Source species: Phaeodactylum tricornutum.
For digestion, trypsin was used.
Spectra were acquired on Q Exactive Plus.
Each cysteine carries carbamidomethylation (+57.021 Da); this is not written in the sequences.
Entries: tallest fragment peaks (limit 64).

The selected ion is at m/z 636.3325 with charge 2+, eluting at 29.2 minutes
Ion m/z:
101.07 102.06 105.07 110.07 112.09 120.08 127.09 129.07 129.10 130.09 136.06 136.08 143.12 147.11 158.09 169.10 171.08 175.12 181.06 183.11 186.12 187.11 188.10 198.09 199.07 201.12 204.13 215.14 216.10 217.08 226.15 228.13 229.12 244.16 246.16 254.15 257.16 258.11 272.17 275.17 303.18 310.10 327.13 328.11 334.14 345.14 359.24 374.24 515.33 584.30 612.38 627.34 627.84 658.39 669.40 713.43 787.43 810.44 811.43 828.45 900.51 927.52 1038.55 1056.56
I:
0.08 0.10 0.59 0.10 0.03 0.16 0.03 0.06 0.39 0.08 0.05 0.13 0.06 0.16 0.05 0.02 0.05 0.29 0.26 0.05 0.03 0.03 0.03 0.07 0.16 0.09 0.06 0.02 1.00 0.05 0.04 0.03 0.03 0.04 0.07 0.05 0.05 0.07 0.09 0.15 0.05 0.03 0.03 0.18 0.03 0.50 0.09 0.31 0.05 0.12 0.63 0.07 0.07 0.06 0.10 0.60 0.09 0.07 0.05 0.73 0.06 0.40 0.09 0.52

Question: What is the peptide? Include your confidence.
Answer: SQEVDTPGVIAR
Probability: 99%
Also possible: n/a

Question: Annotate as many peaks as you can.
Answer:
216.10 b2
828.45 y8
612.38 y6
713.43 y7
1056.56 y10
345.14 b3
927.52 y9
175.12 y1
328.11 b3-NH3
199.07 b2-NH3
584.30 y11-NH3++
102.06 Imm-E
201.12 internal EV-CO
1038.55 y10-H2O
359.24 y3
101.07 Imm-Q
198.09 b2-H2O
246.16 y2
258.11 internal QE
810.44 y8-H2O
217.08 internal DT
254.15 internal PGV
811.43 y8-NH3
515.33 y5
158.09 y1-NH3
327.13 b3-H2O
229.12 internal EV
112.09 Imm-R-NH3
188.10 a2

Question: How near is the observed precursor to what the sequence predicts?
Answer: Theoretical m/z 636.3331; mass error -1.0 ppm.